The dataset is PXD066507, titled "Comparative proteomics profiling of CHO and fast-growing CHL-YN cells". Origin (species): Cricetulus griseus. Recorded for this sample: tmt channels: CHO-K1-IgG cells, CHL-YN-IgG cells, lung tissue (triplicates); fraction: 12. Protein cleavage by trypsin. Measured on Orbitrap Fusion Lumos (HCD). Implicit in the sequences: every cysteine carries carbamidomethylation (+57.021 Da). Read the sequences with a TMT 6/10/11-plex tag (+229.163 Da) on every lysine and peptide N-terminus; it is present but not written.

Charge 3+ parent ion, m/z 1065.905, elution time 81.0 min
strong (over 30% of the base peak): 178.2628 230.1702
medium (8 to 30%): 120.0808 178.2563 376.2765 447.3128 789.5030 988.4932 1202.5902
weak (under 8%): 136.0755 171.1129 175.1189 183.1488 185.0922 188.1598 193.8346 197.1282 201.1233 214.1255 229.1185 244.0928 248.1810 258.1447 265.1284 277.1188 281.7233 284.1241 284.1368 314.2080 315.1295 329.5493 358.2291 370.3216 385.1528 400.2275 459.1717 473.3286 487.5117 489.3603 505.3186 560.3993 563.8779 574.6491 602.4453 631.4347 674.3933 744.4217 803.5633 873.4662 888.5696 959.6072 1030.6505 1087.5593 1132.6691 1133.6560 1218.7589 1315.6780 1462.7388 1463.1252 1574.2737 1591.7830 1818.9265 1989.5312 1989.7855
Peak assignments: 376.2765 = y1+ | 447.3128 = y2+ | 560.3993 = y3+ | 631.4347 = y4+ | 789.5030 = y6+ | 888.5696 = y7+ | 959.6072 = y8+ | 1030.6505 = y9+ | 358.2291 = b2+ | 744.4217 = b5+ | 873.4662 = b6+ | 988.4932 = b7+ | 1087.5593 = b8+ | 1202.5902 = b9+ | 1315.6780 = b10+ | 1462.7388 = b11+ | 1591.7830 = b12+ | 1818.9265 = b14+ | 258.1447 = AVS internal | 315.1295 = NEA internal | 459.1717 = EDVD internal | 120.0808 = immonium F | 230.1702 = intact tag
Sequence: AGWSLEDVDLFEINEAFAAVSAAIAK
Reliability: 99%
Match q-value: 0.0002; Measured neutral mass: 3194.693 Da; Order not shown by the fragments: A1-G2, W3-L5, I13-N14, E15-F17, S21-A22